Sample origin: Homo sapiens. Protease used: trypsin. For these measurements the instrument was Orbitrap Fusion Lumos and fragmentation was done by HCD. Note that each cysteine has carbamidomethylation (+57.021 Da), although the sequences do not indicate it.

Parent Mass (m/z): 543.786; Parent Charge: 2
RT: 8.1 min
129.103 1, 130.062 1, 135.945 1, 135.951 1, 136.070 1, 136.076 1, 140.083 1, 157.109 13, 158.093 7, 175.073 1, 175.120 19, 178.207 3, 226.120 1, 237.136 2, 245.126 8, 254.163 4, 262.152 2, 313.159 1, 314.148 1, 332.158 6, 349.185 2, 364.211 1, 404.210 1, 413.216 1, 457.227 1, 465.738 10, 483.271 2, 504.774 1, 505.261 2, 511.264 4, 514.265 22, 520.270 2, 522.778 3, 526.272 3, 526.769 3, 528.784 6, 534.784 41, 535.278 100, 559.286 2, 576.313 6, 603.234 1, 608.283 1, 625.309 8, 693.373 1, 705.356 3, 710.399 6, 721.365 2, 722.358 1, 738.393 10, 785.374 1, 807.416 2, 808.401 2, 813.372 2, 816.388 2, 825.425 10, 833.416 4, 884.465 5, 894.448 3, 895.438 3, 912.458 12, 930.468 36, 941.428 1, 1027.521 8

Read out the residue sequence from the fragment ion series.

For precursor m/z 543.786 and charge 2+: neutral mass 1085.557 Da.

Reading the y ions from the C-terminus, with water plus a proton (19.018) as the start:
y1 175.120: +156.102 = R
y2 262.152: +87.032 = S
y3 349.185: +87.033 = S
y5 576.313: +227.128 = perhaps A + R, or L/I + N, or Q + V (order unknown)
y6 705.356: +129.043 = E
y7 833.416: +128.060 = Q
y8 930.468: +97.052 = P
Last y ion to whole peptide (MH+): 156.10 = R

Reading from the N-terminal end, the b series starts at a proton (1.007):
b2 254.163: +253.156 = perhaps P + R (order unknown)
b4 511.264: +257.101 = perhaps A + W, or C(+57.02) + P, or E + Q (order unknown)
b5 625.309: +114.045 = N
b6 738.393: +113.084 = L/I
b7 825.425: +87.032 = S
b8 912.458: +87.033 = S
MH+ minus water minus the last b ion: 156.10 = R

matched_peptide = RPQENISSR; calculated_mass = 1085.558 Da. The mass differences alone cannot distinguish L from I.

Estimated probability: 99%
Labelled peaks: 175.120 is y1, 262.152 is y2, 349.185 is y3, 576.313 is y5, 705.356 is y6, 833.416 is y7, 930.468 is y8, 465.738 is y8++, 254.163 is b2, 511.264 is b4, 625.309 is b5, 313.159 is b5++, 738.393 is b6, 825.425 is b7, 413.216 is b7++, 912.458 is b8, 157.109 is y1-H2O, 158.093 is y1-NH3, 245.126 is y2-NH3, 332.158 is y3-NH3, 559.286 is y5-NH3, 816.388 is y7-NH3, 457.227 is y8-NH3++, 237.136 is b2-NH3, 364.211 is b3-H2O, 608.283 is b5-NH3, 721.365 is b6-NH3, 807.416 is b7-H2O, 808.401 is b7-NH3, 404.210 is b7-H2O++, 894.448 is b8-H2O, 895.438 is b8-NH3, 483.271 is a4, 710.399 is a6, 884.465 is a8, 534.784 is precursor-H2O++, 535.278 is precursor-NH3++, 175.073 is SS internal, 226.120 is PQ internal